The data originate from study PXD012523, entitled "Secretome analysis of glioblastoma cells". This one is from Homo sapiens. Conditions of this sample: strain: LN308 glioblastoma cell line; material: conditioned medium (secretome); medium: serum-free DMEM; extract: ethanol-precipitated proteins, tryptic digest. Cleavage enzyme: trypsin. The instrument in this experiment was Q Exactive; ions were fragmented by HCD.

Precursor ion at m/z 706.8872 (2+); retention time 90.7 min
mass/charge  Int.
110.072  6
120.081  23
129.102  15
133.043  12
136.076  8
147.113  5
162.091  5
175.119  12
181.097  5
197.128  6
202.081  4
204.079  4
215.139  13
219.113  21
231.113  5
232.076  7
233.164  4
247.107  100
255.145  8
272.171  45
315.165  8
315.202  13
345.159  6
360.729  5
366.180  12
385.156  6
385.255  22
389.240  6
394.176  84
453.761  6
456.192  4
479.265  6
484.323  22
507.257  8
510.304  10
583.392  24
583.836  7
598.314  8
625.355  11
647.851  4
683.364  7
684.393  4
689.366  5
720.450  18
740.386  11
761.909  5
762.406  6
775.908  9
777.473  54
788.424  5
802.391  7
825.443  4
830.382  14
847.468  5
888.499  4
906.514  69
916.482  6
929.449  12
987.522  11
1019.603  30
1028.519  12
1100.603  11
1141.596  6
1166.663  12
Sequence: (+26)-YGFIEGHVVIPR
Confidence: 0.80
Competing matches: none close
Neutral mass: 1411.760 Da
Fragment annotation:
- 247.107: b2
- 394.176: b3
- 906.514: y8
- 777.473: y7
- 272.171: y2
- 1019.603: y9
- 583.392: y5
- 120.081: immonium F
- 385.255: y3
- 484.323: y4
- 219.113: a2
- 720.450: y6
- 830.382: b7
- 366.180: a3
- 175.119: y1
- 929.449: b8
- 1166.663: y10
- 1028.519: b9
- 510.304: y9++
- 136.076: immonium Y
- 507.257: b4
- 255.145: y2-NH3
- 802.391: a7
- 583.836: y10++
- 453.761: y8++
- 389.240: y7++
- 110.072: immonium H
- 1141.596: b10
- 479.265: a4
- 162.091: a1
- 360.729: y6++
- 888.499: y8-H2O